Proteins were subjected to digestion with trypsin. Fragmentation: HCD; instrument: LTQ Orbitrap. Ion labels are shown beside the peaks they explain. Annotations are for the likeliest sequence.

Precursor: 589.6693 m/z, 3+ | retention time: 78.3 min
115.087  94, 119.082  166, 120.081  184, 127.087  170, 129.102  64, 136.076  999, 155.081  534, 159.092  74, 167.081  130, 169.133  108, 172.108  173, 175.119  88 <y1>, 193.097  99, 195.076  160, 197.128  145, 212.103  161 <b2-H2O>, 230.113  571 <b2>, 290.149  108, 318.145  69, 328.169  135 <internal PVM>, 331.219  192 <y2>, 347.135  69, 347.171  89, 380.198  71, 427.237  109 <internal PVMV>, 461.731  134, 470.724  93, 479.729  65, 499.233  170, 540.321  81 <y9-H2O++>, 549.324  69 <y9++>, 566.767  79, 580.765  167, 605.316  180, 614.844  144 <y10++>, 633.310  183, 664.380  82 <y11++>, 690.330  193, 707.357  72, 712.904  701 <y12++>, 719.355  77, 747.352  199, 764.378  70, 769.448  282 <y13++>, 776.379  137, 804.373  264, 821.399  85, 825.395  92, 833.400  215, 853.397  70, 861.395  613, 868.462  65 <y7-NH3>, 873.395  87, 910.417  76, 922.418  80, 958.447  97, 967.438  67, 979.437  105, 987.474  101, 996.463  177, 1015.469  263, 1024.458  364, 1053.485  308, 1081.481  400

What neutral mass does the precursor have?
Result 1765.986 Da; calc: (m/z − 1.00728) × 3.

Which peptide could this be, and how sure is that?
TQLPVMVIITPQDRR
Posterior probability: 0.99
Next best: n/a

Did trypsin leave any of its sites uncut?
After R14; 1 in total.

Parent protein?
Nucleolar protein 6 (Nol6, Q8R5K4), residues 948 to 962.

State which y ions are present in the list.
y1, y2, y9, y10, y11, y12 and y13.

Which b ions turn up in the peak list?
b2.